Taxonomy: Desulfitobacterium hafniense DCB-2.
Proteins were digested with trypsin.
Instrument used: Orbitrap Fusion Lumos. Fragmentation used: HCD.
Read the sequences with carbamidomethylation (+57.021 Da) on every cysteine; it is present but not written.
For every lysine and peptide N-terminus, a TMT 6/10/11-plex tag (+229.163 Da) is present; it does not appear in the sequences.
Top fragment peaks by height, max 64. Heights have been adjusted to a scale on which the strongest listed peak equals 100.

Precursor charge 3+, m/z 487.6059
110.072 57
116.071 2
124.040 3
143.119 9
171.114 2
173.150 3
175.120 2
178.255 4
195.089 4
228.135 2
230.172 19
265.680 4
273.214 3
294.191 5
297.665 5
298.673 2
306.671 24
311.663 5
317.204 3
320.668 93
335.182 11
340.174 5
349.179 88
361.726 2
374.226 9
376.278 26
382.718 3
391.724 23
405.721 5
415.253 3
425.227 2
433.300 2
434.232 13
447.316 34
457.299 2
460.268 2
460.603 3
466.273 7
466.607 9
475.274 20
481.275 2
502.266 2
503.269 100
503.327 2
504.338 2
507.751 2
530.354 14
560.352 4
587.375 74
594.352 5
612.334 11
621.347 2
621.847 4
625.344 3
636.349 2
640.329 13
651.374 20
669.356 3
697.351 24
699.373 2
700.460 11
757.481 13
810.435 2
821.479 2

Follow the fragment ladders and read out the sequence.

The neutral mass calculated from the precursor m/z 487.6059 and charge 3+ is 1459.796 Da.

The y series is read from the C-terminus and starts from water plus a proton (19.018):
y1 376.278: +357.260 = K(+229.16)
y2 447.316: +71.038 = A
y3 594.352: +147.036 = M(+15.99)
y4 651.374: +57.022 = G
y6 821.479: +170.105 = tentatively A + V, or G + L/I, order unknown
From the final y ion to the whole peptide (MH+): 639.32 = a gap, left open

b ladder, read from the N-terminal end, beginning with a proton (1.007):
b1 317.204: +316.197 = S with the terminal +229.16
b2 374.226: +57.022 = G
b3 503.269: +129.043 = E
b4 640.329: +137.060 = H
b5 697.351: +57.022 = G
b6 810.435: +113.084 = L/I

The spectrum is assigned to SGEHGIGM(+15.99)AK, calculated mass 1459.786 Da. Note that the steps do not separate L from I.

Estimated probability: 99%
Matched peaks: 110.07 [immonium H] | 143.12 [int GI-CO] | 171.11 [int GI] | 195.09 [int HG] | 228.14 [int GIG] | 230.17 [cleaved tag] | 311.66 [b4-H2O²⁺] | 317.20 [b1] | 320.67 [b4²⁺] | 340.17 [b5-H2O²⁺] | 349.18 [b5²⁺] | 374.23 [b2] | 376.28 [y1] | 405.72 [b6²⁺] | 425.23 [b7-H2O²⁺] | 434.23 [b7²⁺] | 447.32 [y2] | 466.27 [prec-CH4SO³⁺] | 466.61 [prec-CH4SO³⁺ iso1] | 475.27 [a3] | 503.27 [b3] | 507.75 [b8²⁺] | 530.35 [y3-CH4SO] | 587.38 [y4-CH4SO] | 594.35 [y3] | 612.33 [a4] | 640.33 [b4] | 651.37 [y4] | 669.36 [a5] | 697.35 [b5] | 700.46 [y5-CH4SO] | 757.48 [y6-CH4SO] | 810.44 [b6] | 821.48 [y6]